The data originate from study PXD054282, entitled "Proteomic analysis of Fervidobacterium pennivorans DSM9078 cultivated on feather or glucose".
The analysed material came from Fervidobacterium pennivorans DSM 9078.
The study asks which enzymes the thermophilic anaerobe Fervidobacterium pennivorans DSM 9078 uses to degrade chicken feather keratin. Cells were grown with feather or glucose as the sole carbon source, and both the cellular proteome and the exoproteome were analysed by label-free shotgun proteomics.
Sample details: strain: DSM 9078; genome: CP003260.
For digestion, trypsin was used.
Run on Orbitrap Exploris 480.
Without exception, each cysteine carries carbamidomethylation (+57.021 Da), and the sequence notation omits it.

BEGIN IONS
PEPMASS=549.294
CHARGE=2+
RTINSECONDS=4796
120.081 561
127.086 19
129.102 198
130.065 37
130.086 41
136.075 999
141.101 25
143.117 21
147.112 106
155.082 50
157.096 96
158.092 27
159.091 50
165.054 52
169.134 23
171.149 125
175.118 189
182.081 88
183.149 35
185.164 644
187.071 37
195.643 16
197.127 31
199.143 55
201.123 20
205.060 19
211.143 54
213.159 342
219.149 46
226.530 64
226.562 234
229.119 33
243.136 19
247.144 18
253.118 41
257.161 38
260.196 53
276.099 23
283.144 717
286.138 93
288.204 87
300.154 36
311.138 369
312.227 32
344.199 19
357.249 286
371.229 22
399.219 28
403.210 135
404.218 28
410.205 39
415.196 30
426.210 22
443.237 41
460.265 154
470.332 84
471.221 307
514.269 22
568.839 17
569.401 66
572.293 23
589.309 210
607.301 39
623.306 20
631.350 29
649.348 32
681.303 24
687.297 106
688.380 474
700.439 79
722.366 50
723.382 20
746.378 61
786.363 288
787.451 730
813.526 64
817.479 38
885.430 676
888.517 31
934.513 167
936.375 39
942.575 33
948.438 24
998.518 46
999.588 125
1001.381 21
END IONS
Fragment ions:
136.075,imm(Y)
787.451,y6
283.144,a2
120.081,imm(F)
688.380,y5
311.138,b2
589.309,y4
175.118,y1
934.513,y7
460.265,y3
171.149,internal VV-CO
199.143,internal VV
159.091,imm(W)
219.149,internal FV-CO
443.237,y3-NH3
410.205,b3
257.161,y2-NH3
229.119,internal VE
415.196,internal VEW
158.092,y1-NH3
514.269,internal VVEW
201.123,internal VE-CO
247.144,internal FV
Hits:
1. YFVVEWVR	0.99
Modifications: none
Monoisotopic mass: 1096.5706 Da
Explained intensity: 48%
Bonds covered: 6 of 7
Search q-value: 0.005
Taxon: Fervidobacterium pennivorans
Measured neutral mass: 1096.573 Da